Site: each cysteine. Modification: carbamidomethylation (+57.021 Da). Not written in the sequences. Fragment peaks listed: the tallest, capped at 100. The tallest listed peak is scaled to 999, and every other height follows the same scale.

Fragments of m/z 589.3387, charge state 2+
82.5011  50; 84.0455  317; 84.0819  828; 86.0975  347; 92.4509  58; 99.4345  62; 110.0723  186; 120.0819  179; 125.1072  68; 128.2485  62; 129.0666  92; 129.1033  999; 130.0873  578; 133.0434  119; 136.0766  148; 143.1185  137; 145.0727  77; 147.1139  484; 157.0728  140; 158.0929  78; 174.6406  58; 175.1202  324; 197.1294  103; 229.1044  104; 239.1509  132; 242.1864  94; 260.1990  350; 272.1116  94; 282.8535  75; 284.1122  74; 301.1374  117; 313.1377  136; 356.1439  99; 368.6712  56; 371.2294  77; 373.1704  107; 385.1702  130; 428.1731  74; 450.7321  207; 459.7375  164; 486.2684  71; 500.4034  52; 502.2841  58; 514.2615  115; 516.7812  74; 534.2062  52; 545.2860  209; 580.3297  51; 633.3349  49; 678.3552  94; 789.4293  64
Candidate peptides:
#1 KLEDFRLEK, probability 75%
#2 VREEFKELK, probability 15%
Marked peaks for the first candidate: 84.05 (imm(E-H2O)); 84.08 (imm(K-NH3)); 86.10 (imm(L/I)); 120.08 (imm(F)); 129.10 (y1-H2O); 130.09 (y1-NH3); 147.11 (y1); 242.19 (b2); 371.23 (b3); 459.74 (y7-H2O²⁺); 516.78 (y8-NH3²⁺); 580.33 (prec-H2O²⁺); 633.33 (b5); 789.43 (b6)

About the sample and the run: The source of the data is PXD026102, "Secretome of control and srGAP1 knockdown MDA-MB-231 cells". Sample source (organism): Homo sapiens. Conditions of this sample: strain: MDA-MB-231; material: conditioned medium (secretome); health: breast cancer; time: 48 h conditioning. Enzyme used for proteolysis: trypsin. Mass spectrometer: Q Exactive HF.